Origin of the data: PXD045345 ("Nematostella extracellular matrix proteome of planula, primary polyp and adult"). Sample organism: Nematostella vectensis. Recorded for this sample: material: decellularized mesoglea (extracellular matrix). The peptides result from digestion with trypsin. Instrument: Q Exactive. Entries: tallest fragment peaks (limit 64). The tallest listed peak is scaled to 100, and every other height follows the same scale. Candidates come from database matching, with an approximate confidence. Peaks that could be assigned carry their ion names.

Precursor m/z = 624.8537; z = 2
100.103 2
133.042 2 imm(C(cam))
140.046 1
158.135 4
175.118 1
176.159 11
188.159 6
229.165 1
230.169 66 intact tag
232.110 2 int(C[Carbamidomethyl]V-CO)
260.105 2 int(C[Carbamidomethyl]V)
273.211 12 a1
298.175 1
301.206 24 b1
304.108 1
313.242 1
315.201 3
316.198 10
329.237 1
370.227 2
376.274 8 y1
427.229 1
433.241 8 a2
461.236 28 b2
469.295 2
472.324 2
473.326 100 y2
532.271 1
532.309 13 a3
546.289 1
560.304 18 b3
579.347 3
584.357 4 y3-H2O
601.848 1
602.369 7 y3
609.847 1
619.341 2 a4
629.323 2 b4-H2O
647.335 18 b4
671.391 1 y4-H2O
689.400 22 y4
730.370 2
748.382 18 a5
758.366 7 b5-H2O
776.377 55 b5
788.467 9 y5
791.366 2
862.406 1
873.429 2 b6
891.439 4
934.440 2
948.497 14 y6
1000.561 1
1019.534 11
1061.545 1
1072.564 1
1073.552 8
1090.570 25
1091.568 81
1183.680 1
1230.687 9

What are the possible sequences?
[TMT6plex]-AC[Carbamidomethyl]VSEPK[TMT6plex]
Reliability: confident, 99%
Other contenders: nothing close

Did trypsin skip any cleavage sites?
None present.

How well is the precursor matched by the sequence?
Error -1.7 ppm vs. calculated m/z 624.8548.

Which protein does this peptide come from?
Ferric-chelate reductase 1 (NEMVEDRAFT_v1g215272, A7SP71), residues 362 to 368.

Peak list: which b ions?
b1, b2, b3, b4, b5 and b6.